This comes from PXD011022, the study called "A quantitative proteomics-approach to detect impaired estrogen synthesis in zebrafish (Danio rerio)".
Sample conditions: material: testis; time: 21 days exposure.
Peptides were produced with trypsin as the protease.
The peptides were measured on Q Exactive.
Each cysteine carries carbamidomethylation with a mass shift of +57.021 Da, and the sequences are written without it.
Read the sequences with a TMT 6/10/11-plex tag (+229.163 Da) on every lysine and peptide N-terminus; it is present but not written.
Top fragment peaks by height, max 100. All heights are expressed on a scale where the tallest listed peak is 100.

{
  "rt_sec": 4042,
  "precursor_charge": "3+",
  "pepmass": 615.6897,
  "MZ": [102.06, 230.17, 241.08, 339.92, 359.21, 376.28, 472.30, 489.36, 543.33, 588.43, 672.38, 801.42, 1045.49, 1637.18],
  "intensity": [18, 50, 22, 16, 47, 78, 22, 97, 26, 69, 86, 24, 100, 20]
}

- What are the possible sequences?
  EIAEEEDVLVLK
Match probability: 0.99

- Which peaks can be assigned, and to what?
  1045.49 -> b7, 489.36 -> y2, 672.38 -> b4, 376.28 -> y1, 588.43 -> y3, 230.17 -> tag ion, 359.21 -> b1, 543.33 -> b3, 801.42 -> b5, 472.30 -> b2, 102.06 -> immonium E

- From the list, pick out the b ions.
  b1, b2, b3, b4, b5 and b7.

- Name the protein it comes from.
  Protein disulfide-isomerase (p4hb, A0A0R4IPV5), residues 17 to 28.